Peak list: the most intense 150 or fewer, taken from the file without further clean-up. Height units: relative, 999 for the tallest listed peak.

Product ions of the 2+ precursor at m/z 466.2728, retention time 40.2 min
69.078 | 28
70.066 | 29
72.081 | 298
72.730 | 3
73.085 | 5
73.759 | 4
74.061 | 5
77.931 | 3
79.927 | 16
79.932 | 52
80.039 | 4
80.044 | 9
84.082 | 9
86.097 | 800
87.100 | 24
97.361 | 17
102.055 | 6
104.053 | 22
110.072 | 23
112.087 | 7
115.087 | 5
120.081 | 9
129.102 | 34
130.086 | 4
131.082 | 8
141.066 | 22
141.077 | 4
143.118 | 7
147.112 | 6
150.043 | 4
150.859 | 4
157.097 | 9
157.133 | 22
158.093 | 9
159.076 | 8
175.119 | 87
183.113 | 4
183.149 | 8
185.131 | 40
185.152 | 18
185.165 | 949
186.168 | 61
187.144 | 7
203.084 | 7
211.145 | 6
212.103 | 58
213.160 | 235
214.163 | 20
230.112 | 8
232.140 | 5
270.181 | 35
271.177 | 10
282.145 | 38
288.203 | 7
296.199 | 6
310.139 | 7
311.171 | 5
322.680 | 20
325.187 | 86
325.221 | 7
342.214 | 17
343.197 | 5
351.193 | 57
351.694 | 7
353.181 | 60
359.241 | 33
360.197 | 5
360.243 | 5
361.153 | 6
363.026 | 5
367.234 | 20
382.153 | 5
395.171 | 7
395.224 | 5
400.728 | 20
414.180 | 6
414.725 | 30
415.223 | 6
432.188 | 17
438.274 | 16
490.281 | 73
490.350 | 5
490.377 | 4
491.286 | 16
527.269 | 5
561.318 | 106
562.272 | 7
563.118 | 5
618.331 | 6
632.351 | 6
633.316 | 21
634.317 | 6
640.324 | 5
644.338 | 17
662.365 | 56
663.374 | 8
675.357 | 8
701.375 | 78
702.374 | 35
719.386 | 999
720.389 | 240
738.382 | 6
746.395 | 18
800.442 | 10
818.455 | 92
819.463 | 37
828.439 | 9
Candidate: LVGTAMALR (very strong, 99%)
Modifications: none
Elemental formula: C40H74N12O11S
Calculated mass: 930.5321 Da
Error: -1.1 ppm
Bond coverage: 8 of 8
Taxon: Paracoccus denitrificans
Order not fixed by the main ion series: none
Annotated peaks: {"72.08": "imm(V)", "73.09": "imm(V) 13C", "74.06": "imm(T)", "86.10": "imm(L/I)", "87.10": "imm(L/I) 13C", "104.05": "imm(M)", "112.09": "imm(R-NH3)", "129.10": "VG-CO internal", "131.08": "GT-CO internal", "141.07": "GT-H2O internal", "157.10": "VG internal", "158.09": "y_1-NH3", "159.08": "GT internal", "175.12": "y_1", "185.17": "a_2", "186.17": "a_2 13C", "203.08": "AM internal", "212.10": "GTA-H2O internal", "213.16": "b_2", "214.16": "b_2 13C", "230.11": "GTA internal", "270.18": "b_3", "271.18": "y_2-NH3", "288.20": "y_2", "322.68": "y_6-H2O++", "342.21": "y_3-NH3", "351.19": "y_7-H2O++", "351.69": "y_7-H2O++ 13C", "359.24": "y_3", "360.20": "y_7++", "360.24": "y_3 13C", "361.15": "GTAM internal", "400.73": "y_8-H2O++", "490.28": "y_4", "491.29": "y_4 13C", "561.32": "y_5", "644.34": "b_7", "662.37": "y_6", "663.37": "y_6 13C", "701.38": "y_7-H2O", "702.37": "y_7-H2O 13C", "719.39": "y_7", "720.39": "y_7 13C", "800.44": "y_8-H2O", "818.46": "y_8", "819.46": "y_8 13C"}

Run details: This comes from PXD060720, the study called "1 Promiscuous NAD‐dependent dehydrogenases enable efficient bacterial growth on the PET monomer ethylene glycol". organism=Paracoccus denitrificans SD1. Conditions of this sample: material: cells. Proteolytic enzyme: trypsin. Spectra were recorded on Orbitrap Exploris 480 using HCD fragmentation.